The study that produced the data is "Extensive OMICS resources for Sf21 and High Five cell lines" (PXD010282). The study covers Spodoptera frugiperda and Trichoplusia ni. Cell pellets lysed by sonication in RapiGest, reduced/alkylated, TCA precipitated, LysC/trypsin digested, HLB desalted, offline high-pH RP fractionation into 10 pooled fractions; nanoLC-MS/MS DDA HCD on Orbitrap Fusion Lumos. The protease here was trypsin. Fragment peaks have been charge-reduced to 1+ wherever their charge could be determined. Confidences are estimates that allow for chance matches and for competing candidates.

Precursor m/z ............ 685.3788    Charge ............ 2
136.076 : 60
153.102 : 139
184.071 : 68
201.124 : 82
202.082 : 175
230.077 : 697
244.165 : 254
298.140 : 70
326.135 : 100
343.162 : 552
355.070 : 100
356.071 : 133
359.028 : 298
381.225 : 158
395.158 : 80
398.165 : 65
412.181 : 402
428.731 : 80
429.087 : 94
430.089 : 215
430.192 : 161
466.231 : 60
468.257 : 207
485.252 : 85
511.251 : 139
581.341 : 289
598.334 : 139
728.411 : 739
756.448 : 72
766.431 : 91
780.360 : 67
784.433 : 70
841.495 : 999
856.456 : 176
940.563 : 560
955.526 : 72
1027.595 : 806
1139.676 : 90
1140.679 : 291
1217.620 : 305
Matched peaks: {"internal-LS": 201.124, "a2": 202.082, "b2": 230.077, "y2": 244.165, "b3-NH3": 326.135, "b3": 343.162, "y3": 381.225, "b4-H2O": 412.181, "b4": 430.192, "y4": 468.257, "internal-FLSH": 485.252, "b5-H2O": 511.251, "y5": 581.341, "y6": 728.411, "y7": 841.495, "y8": 940.563, "y9": 1027.595, "y10": 1140.679}
Likeliest peptide: NDLSVLFLSHPK
Match probability: 99%
Modifications: none
Monoisotopic mass: 1368.7402 Da
Precursor error: +2.1 ppm
Matched intensity: 72%
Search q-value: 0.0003
Precursor neutral mass: 1368.743 Da
Stretches of unproven order: N1-D2, P11-K12